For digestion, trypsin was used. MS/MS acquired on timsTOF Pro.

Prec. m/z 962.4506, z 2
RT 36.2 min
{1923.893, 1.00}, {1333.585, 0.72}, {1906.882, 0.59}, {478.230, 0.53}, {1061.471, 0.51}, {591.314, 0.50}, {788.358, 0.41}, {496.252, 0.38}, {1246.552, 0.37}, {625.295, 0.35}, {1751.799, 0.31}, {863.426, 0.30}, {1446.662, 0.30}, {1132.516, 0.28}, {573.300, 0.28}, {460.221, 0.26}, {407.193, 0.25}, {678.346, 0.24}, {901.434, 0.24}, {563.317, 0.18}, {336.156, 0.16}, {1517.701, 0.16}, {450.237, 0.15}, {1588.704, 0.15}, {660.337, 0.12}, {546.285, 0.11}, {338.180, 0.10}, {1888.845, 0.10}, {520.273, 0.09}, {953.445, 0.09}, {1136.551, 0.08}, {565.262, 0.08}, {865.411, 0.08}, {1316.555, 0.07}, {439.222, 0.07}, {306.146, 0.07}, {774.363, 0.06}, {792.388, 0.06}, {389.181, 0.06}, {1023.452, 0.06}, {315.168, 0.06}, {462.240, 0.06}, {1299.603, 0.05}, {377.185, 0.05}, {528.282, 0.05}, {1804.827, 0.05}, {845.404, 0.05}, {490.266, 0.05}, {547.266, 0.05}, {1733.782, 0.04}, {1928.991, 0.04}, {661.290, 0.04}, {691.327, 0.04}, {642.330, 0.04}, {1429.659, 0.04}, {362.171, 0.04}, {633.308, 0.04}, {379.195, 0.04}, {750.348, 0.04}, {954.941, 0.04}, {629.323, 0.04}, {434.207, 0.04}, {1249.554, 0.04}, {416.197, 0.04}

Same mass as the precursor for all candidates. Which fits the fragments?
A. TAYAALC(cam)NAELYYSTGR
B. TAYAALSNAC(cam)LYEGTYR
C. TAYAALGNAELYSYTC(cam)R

Selected: B, TAYAALSNAC(cam)LYEGTYR. b and y ions with a match: 8 for A, 22 for B and 8 for C.

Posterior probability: 99%
Fragment assignments: 306.146 = internal AYA; 315.168 = internal LSN; 336.156 = b3; 338.180 = y2; 377.185 = internal AYAA; 379.195 = a4; 389.181 = b4-H2O; 407.193 = b4; 450.237 = a5; 460.221 = b5-H2O; 478.230 = b5; 496.252 = y4; 563.317 = a6; 573.300 = b6-H2O; 591.314 = b6; 625.295 = y5; 660.337 = b7-H2O; 678.346 = b7; 750.348 = y13-H2O++; 788.358 = y6; 792.388 = b8; 863.426 = b9; 901.434 = y7; 953.445 = parent-H2O++; 1023.452 = b10; 1061.471 = y8; 1132.516 = y9; 1136.551 = b11; 1246.552 = y10; 1299.603 = b12; 1316.555 = y11-NH3; 1333.585 = y11; 1446.662 = y12; 1517.701 = y13; 1733.782 = y15-H2O; 1751.799 = y15; 1804.827 = y16-H2O; 1923.893 = parent